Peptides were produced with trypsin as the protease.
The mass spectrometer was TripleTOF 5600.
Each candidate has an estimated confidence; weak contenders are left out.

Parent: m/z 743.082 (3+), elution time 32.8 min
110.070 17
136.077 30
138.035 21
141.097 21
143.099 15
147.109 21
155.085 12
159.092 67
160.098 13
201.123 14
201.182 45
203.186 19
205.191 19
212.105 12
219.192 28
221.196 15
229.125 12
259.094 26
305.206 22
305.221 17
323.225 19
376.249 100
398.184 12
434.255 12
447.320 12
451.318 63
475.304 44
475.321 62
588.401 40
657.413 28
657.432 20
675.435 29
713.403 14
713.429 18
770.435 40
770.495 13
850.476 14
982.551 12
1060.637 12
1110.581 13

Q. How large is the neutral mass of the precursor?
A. 2226.224 Da; that is (m/z − 1.00728) times 3.

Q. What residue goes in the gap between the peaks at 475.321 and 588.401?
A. The peaks are 113.080 apart, matching leucine or isoleucine (L/I) with residue mass 113.084.

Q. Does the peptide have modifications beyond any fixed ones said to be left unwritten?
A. Yes, as follows: an iTRAQ 8-plex tag on the N-terminus and an iTRAQ 8-plex tag on K15.

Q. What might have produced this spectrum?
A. [iTRAQ8plex]-AVISLQSNPGWGFDK[iTRAQ8plex], probability 99%

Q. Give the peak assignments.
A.
451.318	y1
713.403	y3
770.435	y4
1110.581	y7
376.249	b1
475.321	b2
588.401	b3
675.435	b4
657.432	b4-H2O
770.495	b5-H2O
447.320	a2
201.123	internal IS
212.105	internal NP
398.184	internal PGWG
159.092	imm. W